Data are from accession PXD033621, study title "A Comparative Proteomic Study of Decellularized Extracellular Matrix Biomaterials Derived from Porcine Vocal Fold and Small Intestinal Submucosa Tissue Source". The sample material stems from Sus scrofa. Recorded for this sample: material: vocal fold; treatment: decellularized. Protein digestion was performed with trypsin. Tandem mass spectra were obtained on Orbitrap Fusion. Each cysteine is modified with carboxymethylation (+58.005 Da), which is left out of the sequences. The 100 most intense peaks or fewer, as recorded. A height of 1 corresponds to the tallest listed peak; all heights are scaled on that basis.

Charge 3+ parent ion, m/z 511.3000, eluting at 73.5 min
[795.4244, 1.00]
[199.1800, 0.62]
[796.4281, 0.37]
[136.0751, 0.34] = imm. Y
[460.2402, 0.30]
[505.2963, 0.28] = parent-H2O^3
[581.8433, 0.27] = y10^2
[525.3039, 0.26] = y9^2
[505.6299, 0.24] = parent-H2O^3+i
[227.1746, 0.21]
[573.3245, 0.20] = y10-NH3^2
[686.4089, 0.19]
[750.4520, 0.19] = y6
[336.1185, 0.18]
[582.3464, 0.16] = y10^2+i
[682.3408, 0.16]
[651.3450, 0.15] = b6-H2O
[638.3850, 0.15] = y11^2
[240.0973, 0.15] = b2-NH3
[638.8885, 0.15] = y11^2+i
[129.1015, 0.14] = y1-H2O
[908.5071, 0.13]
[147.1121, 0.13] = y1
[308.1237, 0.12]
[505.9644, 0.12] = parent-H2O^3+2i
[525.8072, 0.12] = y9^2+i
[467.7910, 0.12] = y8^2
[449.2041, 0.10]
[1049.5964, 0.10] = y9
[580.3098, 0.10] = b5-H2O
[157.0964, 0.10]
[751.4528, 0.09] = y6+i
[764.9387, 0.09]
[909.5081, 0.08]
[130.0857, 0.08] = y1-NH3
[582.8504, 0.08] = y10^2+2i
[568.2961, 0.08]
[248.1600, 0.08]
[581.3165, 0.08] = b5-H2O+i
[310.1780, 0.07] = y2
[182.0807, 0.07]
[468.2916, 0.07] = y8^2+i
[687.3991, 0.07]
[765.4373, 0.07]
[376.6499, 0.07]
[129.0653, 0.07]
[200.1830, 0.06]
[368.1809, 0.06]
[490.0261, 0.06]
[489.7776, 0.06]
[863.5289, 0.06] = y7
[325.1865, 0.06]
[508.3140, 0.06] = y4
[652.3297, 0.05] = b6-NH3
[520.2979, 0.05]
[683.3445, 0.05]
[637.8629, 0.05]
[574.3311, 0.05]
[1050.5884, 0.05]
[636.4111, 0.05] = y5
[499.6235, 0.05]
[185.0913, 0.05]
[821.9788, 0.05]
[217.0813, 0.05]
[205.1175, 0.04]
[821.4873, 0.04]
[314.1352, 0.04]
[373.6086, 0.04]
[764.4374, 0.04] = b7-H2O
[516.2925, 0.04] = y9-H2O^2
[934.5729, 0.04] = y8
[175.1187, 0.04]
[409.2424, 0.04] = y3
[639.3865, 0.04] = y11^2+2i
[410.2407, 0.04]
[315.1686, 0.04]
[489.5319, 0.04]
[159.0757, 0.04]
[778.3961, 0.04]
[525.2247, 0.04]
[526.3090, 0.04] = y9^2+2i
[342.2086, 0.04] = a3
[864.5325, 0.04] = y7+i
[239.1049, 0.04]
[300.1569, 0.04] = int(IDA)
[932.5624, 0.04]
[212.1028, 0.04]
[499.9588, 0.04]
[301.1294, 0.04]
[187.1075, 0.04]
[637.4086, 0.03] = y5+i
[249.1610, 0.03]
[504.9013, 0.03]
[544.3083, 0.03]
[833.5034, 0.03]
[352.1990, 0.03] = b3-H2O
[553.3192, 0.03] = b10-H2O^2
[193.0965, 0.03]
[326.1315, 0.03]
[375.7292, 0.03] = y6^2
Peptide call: QQIIDAINKVVYK
Confidence: firm
Modified residues: none
Calculated monoisotopic mass: 1530.8770 Da
Error: +0.8 ppm
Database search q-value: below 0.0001
Order not shown by the fragments: none